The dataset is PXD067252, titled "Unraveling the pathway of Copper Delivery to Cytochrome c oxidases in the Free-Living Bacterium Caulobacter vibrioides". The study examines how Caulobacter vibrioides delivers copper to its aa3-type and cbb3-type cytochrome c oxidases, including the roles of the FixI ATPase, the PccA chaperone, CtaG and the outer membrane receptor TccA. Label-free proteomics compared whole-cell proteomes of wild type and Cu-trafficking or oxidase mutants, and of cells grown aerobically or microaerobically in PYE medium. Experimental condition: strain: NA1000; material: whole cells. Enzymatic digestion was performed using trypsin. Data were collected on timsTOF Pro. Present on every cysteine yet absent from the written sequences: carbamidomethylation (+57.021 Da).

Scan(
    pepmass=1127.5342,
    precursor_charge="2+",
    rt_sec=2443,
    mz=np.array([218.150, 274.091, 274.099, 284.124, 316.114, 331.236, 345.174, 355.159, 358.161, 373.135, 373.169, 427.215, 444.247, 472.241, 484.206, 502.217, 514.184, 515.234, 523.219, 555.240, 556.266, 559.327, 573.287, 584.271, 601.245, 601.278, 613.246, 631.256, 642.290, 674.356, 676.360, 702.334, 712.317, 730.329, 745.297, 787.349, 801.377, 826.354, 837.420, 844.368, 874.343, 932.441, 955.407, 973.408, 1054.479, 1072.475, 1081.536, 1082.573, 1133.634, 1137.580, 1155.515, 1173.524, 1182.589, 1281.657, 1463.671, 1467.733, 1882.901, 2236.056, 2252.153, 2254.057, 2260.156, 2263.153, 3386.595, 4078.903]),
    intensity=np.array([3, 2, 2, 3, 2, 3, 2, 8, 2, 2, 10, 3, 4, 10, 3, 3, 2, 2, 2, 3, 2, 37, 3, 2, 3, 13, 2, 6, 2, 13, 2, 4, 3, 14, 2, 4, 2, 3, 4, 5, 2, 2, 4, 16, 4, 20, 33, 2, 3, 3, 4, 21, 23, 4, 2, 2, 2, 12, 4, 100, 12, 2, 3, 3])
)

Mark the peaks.
- y2 +AK, 218.150
- y3 +I, 331.236
- y5 +PM, 559.327
- y6 +D, 674.356
- y7 +Y, 837.420
- y9 +PF, 1081.536
- y10 +T, 1182.589
- y11 +V, 1281.657
- y13 +GE, 1467.733
- b4, 373.169
- b5 +V, 472.241
- b6 +E, 601.278
- b7 +E, 730.329
- b8 +G, 787.349
- b9 +G, 844.368
- b10 +E, 973.408
- b11 +V, 1072.475
- b12 +T, 1173.524
- y17-H2O++, 932.441
- b3-H2O, 284.124
- b4-H2O, 355.159
- b7-H2O, 712.317
- b9-H2O, 826.354
- b10-H2O, 955.407
- b11-H2O, 1054.479
- b12-H2O, 1155.515
- a4, 345.174
- a5, 444.247
- a6, 573.287
- a7, 702.334
- p, 2254.057
- int(EEG), 316.114
- int(VEE), 358.161
- int(EEGG), 373.135
- int(PFYD), 523.219

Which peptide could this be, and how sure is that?
VDSAVEEGGEVTPFYDPMIAK - very high, 99%

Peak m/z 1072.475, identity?
m/z 1072.475: b11, the first 11 residues (VDSAVEEGGEV), charge 1+.